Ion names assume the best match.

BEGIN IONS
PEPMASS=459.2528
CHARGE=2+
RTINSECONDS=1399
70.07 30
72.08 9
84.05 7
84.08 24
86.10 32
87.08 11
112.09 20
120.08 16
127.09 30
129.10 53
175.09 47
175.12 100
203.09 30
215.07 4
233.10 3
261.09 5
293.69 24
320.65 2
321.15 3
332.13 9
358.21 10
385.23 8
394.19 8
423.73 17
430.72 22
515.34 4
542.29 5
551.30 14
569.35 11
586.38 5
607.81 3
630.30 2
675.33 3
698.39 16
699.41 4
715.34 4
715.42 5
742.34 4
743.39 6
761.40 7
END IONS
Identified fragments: 175.12 [y1 +R], 515.34 [y4 +LAR], 586.38 [y5 +A], 293.69 [y5 2+], 715.42 [y6 +E], 358.21 [y6 2+], 423.73 [y7 2+ +M], 203.09 [b2 +AM], 332.13 [b3 +E], 743.39 [b7], 385.23 [y3-NH3], 569.35 [y5-NH3], 698.39 [y6-NH3], 175.09 [a2], 233.10 [internal ME-CO], 261.09 [internal ME], 84.05 [imm(E-H2O)], 86.10 [imm(L/I)], 112.09 [imm(R-NH3)]
Likeliest peptide: AMEALARR [secure, 99%]
Formula: C37H68N14O11S; Share of listed intensity explained: 58%; Taxon: Mus musculus; Neutral mass: 916.491 Da; Stretches of unproven order: L5-R7

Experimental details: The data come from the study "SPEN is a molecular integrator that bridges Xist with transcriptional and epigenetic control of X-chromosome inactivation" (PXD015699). The material is from Mus musculus. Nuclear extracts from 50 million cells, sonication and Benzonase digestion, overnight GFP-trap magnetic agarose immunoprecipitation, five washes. Sample conditions: material: nuclear extract; extract: GFP-trap immunoprecipitate. Proteolysis: trypsin. Mass spectrometer Q Exactive HF-X, fragmentation HCD.